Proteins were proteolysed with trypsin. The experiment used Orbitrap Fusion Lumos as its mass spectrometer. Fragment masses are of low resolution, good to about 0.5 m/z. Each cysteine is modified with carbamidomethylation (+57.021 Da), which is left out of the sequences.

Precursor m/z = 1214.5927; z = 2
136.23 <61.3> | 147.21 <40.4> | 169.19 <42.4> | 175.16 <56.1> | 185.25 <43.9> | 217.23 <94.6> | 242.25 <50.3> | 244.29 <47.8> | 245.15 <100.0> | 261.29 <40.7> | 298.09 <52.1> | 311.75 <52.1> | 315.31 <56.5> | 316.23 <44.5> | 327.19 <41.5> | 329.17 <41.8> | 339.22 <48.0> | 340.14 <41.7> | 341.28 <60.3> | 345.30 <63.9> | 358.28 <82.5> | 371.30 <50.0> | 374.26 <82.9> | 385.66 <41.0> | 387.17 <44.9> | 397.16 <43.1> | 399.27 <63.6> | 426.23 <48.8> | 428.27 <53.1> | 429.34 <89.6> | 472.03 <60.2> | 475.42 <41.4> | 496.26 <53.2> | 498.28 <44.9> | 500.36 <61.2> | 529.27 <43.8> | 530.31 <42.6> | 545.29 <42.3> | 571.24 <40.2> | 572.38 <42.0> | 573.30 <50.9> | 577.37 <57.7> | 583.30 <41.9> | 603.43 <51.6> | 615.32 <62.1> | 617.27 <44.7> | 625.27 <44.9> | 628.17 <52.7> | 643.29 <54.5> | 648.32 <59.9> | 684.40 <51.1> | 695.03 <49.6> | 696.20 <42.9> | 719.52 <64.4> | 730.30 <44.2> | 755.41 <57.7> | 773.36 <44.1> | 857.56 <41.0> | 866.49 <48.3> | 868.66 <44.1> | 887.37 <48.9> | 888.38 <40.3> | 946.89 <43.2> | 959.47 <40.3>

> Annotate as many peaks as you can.
147.21: y1 +K | 577.37: y5 | 648.32: y6 +A | 719.52: y7 +A | 866.49: y8 +F | 245.15: b2 +MI | 358.28: b3 +I | 429.34: b4 +A | 500.36: b5 +A | 615.32: b6 +D | 773.36: b8 +GT | 755.41: b8-H2O | 217.23: a2

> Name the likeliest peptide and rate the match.
1. MIIAADGTIDDDIAFFAATIESK (90%)

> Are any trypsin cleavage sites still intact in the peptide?
Missed cleavages: none.

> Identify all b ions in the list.
b2, b3, b4, b5, b6 and b8.